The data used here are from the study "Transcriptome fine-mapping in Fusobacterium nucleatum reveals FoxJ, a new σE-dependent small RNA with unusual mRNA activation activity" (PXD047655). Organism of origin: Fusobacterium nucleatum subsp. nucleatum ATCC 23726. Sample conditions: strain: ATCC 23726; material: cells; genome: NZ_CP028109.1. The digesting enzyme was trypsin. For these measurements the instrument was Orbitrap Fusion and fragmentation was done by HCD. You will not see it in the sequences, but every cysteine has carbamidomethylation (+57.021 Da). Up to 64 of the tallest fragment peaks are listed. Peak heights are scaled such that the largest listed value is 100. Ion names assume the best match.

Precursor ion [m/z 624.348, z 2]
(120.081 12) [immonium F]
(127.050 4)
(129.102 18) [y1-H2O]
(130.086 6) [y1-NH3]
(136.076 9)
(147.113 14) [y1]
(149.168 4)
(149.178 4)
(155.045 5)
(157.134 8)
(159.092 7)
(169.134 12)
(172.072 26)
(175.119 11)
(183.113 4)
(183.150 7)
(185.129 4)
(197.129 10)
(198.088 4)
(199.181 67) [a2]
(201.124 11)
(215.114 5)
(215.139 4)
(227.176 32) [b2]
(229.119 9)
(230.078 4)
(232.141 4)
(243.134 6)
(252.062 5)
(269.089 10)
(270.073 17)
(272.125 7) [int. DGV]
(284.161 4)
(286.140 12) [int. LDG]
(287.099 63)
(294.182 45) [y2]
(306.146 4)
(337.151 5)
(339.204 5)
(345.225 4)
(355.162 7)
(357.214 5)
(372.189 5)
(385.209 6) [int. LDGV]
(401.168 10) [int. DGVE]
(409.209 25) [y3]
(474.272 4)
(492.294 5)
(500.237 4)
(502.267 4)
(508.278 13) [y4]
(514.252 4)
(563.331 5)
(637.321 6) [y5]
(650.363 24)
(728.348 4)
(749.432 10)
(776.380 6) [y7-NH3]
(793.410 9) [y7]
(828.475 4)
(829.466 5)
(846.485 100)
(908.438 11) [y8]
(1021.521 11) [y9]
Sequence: ILLDGVEVN[Deamidated]FK
Confidence: near certain, 99%
Chemical formula: C58H94N12O18; Intensity explained: 40%; Bonds covered: 8 of 10; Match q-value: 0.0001; Order taken from the database: G5-V6